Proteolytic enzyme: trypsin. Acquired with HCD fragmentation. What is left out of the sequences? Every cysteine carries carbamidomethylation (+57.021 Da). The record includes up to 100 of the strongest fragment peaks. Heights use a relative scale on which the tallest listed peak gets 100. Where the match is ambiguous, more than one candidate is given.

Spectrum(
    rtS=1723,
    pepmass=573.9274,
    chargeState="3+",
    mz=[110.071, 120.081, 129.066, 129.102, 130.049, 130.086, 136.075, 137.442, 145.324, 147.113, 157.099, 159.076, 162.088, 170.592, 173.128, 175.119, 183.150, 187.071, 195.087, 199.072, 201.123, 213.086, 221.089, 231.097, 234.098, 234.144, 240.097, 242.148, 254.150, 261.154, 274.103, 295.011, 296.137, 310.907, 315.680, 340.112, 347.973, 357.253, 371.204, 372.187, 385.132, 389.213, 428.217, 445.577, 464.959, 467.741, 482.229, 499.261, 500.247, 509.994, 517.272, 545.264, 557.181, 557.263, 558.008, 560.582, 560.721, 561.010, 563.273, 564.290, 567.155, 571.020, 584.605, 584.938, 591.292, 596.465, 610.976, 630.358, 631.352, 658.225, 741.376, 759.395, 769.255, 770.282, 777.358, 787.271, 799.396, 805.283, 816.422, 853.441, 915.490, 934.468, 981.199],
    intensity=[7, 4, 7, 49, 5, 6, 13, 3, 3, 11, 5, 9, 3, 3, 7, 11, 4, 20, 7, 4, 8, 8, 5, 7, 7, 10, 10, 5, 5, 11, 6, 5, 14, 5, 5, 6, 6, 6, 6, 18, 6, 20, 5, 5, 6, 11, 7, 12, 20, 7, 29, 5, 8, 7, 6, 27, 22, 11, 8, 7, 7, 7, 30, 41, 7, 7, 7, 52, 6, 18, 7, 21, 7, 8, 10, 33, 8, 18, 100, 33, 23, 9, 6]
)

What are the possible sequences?
DGTDGETEVGEIQQNK - very strong, 99%

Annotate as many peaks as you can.
y1-18 (129.10), y1-17 (130.09), y1 (147.11), internal-VG (157.10), internal-GT (159.08), internal-GE (187.07), internal-ET-18 (213.09), internal-ET (231.10), internal-IQ (242.15), y2 (261.15), b3 (274.10), y5^2+ (315.68), y3-18 (371.20), y3-17 (372.19), y3 (389.21), y4-18 (499.26), y4-17 (500.25), y4 (517.27), b6-18 (557.18), y10-18^2+ (564.29), y5 (630.36), b7-18 (658.23), y6 (759.40), b8-18 (787.27), y7-17 (799.40), b8 (805.28), y7 (816.42), y8 (915.49)